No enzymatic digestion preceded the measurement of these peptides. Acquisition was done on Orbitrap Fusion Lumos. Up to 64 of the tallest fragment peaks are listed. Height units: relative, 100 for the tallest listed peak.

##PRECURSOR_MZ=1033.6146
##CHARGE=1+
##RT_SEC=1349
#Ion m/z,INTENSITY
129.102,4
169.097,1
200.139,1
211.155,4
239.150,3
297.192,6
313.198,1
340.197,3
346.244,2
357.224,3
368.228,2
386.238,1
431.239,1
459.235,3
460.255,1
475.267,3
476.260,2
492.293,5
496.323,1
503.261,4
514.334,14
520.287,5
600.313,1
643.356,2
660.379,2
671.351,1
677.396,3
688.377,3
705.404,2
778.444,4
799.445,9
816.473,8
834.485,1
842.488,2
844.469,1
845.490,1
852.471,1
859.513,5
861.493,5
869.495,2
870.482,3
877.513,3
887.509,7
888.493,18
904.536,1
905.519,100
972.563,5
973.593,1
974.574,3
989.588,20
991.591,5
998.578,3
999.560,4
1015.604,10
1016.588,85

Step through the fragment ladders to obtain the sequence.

The neutral mass of the precursor (m/z 1033.6146, 1+) is 1032.607 Da.

y series (read from the C-terminus; start 19.018, water plus a proton):
y? 346.244: +327.226 = an unresolved gap
y? 514.334: +168.090 = possibly A + P
y? 677.396: +163.062 = Y
y? 778.444: +101.048 = T
y? 877.513: +99.069 = V
Spacing between the final y ion and MH+: 156.10 = R

b series from the N-terminal end, starting value H+ (1.007):
b? 357.224: +356.217 = an unresolved gap
b? 520.287: +163.063 = Y
b? 688.377: +168.090 = possibly A + P
b? 816.473: +128.096 = K
b? 887.509: +71.036 = A
What is left from the last b ion to MH+ less water: 128.10 = K

The steps fix RVTY<168.090>KAK, where a mass stands for residues that they leave open.

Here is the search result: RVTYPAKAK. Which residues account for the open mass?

168.090 = PA (calculated 168.090)
Total: 1032.608 Da calculated, 1032.607 Da from the precursor.

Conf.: 99%
Peak identities: 129.102 (y1-H2O) | 169.097 (PA internal) | 200.139 (y2-H2O) | 297.192 (PAK internal) | 346.244 (y3) | 357.224 (b3) | 368.228 (PAKA internal) | 460.255 (YPAK internal) | 492.293 (a4) | 503.261 (b4-NH3) | 514.334 (y5) | 520.287 (b4) | 600.313 (b5-NH3) | 660.379 (a6) | 671.351 (b6-NH3) | 677.396 (y6) | 688.377 (b6) | 778.444 (y7) | 799.445 (b7-NH3) | 816.473 (b7) | 859.513 (a8) | 869.495 (b8-H2O) | 870.482 (b8-NH3) | 877.513 (y8) | 887.509 (b8) | 1015.604 (prec-H2O) | 1016.588 (prec-NH3)